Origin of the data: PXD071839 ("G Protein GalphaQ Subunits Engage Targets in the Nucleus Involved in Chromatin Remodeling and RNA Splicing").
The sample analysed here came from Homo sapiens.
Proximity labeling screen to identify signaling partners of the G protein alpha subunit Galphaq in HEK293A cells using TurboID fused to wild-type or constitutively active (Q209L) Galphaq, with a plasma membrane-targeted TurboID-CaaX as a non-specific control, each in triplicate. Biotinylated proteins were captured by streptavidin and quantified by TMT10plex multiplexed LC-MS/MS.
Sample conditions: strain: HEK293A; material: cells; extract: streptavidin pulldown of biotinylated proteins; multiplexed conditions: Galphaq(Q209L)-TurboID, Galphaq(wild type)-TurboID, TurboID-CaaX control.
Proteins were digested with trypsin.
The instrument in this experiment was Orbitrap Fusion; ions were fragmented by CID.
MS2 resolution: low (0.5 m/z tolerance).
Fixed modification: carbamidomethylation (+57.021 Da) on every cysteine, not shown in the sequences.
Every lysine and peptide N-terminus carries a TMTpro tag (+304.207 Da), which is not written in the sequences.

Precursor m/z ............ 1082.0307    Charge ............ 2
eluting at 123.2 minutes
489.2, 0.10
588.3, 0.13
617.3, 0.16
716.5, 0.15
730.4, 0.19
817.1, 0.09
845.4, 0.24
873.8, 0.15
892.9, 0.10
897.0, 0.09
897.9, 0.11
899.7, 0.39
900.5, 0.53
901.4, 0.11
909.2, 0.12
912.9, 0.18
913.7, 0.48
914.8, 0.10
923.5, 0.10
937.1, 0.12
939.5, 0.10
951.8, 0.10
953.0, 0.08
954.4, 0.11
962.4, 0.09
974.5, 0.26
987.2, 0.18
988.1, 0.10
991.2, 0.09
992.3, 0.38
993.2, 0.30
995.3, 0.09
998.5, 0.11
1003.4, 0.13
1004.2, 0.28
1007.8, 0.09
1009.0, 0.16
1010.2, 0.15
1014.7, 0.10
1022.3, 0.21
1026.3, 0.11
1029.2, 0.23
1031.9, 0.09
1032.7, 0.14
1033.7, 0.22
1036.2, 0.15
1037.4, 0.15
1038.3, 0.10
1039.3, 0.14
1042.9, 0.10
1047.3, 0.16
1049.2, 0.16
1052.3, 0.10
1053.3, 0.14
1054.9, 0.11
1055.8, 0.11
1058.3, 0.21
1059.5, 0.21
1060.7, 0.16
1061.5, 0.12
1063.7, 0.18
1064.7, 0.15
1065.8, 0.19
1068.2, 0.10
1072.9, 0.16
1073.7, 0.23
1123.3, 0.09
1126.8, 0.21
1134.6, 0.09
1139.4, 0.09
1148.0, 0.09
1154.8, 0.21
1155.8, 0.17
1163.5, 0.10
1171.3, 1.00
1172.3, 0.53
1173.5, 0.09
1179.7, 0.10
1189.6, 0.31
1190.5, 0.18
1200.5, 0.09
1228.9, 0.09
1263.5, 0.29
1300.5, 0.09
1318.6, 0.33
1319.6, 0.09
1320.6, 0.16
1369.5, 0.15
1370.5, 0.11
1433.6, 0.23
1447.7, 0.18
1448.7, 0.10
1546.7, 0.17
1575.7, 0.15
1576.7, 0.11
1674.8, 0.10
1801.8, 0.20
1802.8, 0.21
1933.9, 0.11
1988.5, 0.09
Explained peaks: y3+ 489.2, y4+ 617.3, y5+ 730.4, y7+ 900.5, y9+ 1189.6, y10+ 1318.6, y11+ 1447.7, y12+ 1575.7, y14+ 1801.8, b3+ 588.3, b5+ 845.4, b6+ 974.5, b7+ 1134.6, b8+ 1263.5, b9+ 1320.6, b10+ 1433.6, b11+ 1546.7, b12+ 1674.8, precursor-H2O++ 1072.9, y9+ 13C 1190.5, y10+ 13C 1319.6, y11+ 13C 1448.7, y12+ 13C 1576.7
Matches:
#1 GPEQEECEGLLQQWR (confidence 99%)
Error: +3.8 ppm | Source protein: Protein angel homolog 1 (ANGEL1, Q9UNK9) | Protein positions: 51-65 | Protein's organism: Homo sapiens | Precursor neutral mass: 2162.047 Da | Order not fixed by the main ion series: P2-E3, Q13-R15